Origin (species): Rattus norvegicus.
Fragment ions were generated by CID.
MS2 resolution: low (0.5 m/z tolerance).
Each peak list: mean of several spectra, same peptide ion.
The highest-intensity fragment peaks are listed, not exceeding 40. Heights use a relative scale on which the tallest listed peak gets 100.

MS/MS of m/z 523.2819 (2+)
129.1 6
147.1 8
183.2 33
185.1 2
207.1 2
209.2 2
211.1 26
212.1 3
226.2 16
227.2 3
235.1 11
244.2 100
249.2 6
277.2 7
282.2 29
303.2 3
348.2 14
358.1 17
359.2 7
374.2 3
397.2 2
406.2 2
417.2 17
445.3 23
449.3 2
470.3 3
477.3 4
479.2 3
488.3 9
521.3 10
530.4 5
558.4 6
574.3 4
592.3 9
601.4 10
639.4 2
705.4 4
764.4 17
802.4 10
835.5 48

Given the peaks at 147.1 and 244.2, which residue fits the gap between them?
The two peaks differ by 97.1; this matches proline (P), residue mass 97.1.

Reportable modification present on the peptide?
No.

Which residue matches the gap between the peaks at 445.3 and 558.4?
Gap 113.1: leucine or isoleucine (L/I), residue mass 113.1.

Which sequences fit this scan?
PLAYIEDPK
Probability correct: 0.99
Runners-up: none in contention

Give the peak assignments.
244.2: y2 | 835.5: y7 | 183.2: a2 | 282.2: b3 | 211.1: b2 | 445.3: b4 | 764.4: y6 | 417.2: a4 | 226.2: y2-H2O | 802.4: b7 | 601.4: y5 | 488.3: y4 | 147.1: y1 | 359.2: y3 | 558.4: b5 | 129.1: y1-H2O | 530.4: a5 | 470.3: y4-H2O

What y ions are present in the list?
y1, y2, y3, y4, y5, y6 and y7.

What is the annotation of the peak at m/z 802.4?
For m/z 802.4, the assignment is b7: the first 7 residues (PLAYIED), charge 1+.

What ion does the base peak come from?
Assignment for m/z 244.2: y2, i.e. the last 2 residues (PK), charge 1+.

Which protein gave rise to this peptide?
Alpha-1-inhibitor 3 (A1i3, P14046), residues 163 to 171 (other genes whose proteins hold it: 1).